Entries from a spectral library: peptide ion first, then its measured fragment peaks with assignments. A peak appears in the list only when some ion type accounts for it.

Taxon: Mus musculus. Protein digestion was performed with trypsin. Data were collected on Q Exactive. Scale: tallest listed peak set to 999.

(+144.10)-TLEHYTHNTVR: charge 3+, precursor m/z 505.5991
[110.071, 616] [immonium H]
[136.076, 435] [immonium Y]
[145.108, 999] [cleaved tag]
[175.119, 386] [y1]
[246.157, 111] [b1]
[313.175, 119] [b4^2+]
[313.673, 125] [y5^2+]
[359.242, 98] [b2]
[460.289, 85] [a3]
[488.284, 533] [b3]
[489.280, 359] [y4]
[597.349, 123] [a4]
[625.343, 144] [b4]
[626.338, 270] [y5]
[727.386, 230] [y6]
[890.449, 117] [y7]
Probability: 99%

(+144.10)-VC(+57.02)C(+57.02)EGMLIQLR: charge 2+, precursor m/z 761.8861
[145.108, 999] [cleaved tag]
[158.093, 150] [y1-17]
[175.119, 719] [y1]
[216.182, 150] [a1]
[244.178, 160] [b1]
[750.304, 236] [b5]
[830.493, 324] [y7]
[881.343, 179] [b6]
[1119.569, 208] [y9]
[1279.597, 435] [y10]
Probability: 99%

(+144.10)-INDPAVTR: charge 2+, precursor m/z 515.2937
[145.108, 419] [cleaved tag]
[158.092, 78] [y1-17]
[175.119, 368] [y1]
[258.193, 65] [b1]
[487.264, 341] [b3]
[526.298, 68] [y5-17]
[543.324, 999] [y5]
[655.353, 70] [b5]
[772.395, 118] [y7]
Probability: 95%

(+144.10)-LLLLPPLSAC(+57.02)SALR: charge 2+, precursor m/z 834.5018
[145.109, 152] [cleaved tag]
[175.119, 131] [y1]
[183.149, 218] [internal LP-28]
[211.144, 146] [internal LP]
[230.198, 79] [a1]
[258.192, 215] [b1]
[308.196, 44] [internal LPP]
[343.283, 57] [a2]
[371.277, 594] [b2]
[395.230, 47] [internal PPLS]
[456.366, 220] [a3]
[466.265, 44] [internal PPLSA]
[484.361, 485] [b3]
[597.440, 39] [b4]
[877.458, 40] [y8]
[974.511, 168] [y9]
[1053.552, 69] [y10-18]
[1054.538, 168] [y10-17]
[1071.562, 999] [y10]
[1184.641, 101] [y11]
[1297.737, 62] [y12]
[1410.820, 36] [y13]
Probability: 99%

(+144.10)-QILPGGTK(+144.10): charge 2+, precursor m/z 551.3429
[145.108, 383] [cleaved tag]
[245.172, 72] [a1]
[273.168, 392] [b1]
[291.215, 674] [y1]
[386.252, 276] [b2]
[392.261, 64] [y2]
[449.284, 84] [y3]
[471.341, 58] [a3]
[499.336, 148] [b3]
[506.305, 144] [y4]
[542.834, 61] [precursor-17^2+]
[585.349, 64] [y5-18]
[603.358, 999] [y5]
[716.443, 165] [y6]
Probability: 90%